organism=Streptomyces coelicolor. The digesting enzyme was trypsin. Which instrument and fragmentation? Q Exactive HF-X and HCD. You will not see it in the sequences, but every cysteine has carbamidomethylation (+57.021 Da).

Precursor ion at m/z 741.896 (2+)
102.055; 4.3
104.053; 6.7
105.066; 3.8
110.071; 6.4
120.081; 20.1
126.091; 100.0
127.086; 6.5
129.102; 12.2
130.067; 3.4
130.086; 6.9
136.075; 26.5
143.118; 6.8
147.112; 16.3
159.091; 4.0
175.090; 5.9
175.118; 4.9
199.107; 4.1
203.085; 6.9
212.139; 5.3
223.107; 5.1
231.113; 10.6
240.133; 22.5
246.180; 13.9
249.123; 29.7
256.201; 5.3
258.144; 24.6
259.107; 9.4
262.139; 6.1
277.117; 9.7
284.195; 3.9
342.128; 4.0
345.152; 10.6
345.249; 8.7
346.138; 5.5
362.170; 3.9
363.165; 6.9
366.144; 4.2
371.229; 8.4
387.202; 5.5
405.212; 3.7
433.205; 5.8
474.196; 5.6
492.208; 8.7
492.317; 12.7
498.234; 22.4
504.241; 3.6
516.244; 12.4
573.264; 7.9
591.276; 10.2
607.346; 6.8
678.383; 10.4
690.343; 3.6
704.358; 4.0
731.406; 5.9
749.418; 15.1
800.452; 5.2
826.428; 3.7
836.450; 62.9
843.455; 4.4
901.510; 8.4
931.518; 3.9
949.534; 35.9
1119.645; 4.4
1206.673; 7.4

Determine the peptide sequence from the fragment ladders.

Precursor (2+) at m/z 741.896: neutral mass 1481.777 Da.

y ions read from the C-terminal end; the starting point is water plus a proton (19.018):
y1 147.112: +128.094 = K
y2 246.180: +99.068 = V
y3 345.249: +99.069 = V
y4 492.317: +147.068 = F
y5 607.346: +115.029 = D
y6 678.383: +71.037 = A
y7 749.418: +71.035 = A
y8 836.450: +87.032 = S
y9 949.534: +113.084 = L/I
y? 1119.645: +170.111 = a gap that fits A + V, or G + L/I (order open)
y? 1206.673: +87.028 = S
From the final y ion to the whole peptide (MH+): 276.11 = a gap that fits E + F (order open)

From these steps alone: (276.11 Da)S(170.111 Da)LSAADFVVK. Any L could be I.

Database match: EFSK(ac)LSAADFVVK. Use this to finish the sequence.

- EF: calculated 276.111, observed 276.11
- K(ac): calculated 170.106, observed 170.111
Peptide mass: 1481.777 Da (calculated).

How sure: confident
Labelled peaks:
102.055  a1
120.081  imm(F)
126.091  imm(K(ac)-NH3)
129.102  y1-H2O
130.086  y1-NH3
143.118  imm(K(ac))
147.112  y1
240.133  int SK(ac)-H2O
246.180  y2
249.123  a2
256.201  int K(ac)L-CO
258.144  int SK(ac)
259.107  b2-H2O
277.117  b2
284.195  int K(ac)L
345.249  y3
346.138  b3-H2O
362.170  int DFV
371.229  int SK(ac)L
387.202  int FSK(ac)-H2O
405.212  int FSK(ac)
433.205  int ADFV
492.317  y4
516.244  b4-H2O
607.346  y5
678.383  y6
731.406  y7-H2O
749.418  y7
836.450  y8
931.518  y9-H2O
949.534  y9
1119.645  y10
1206.673  y11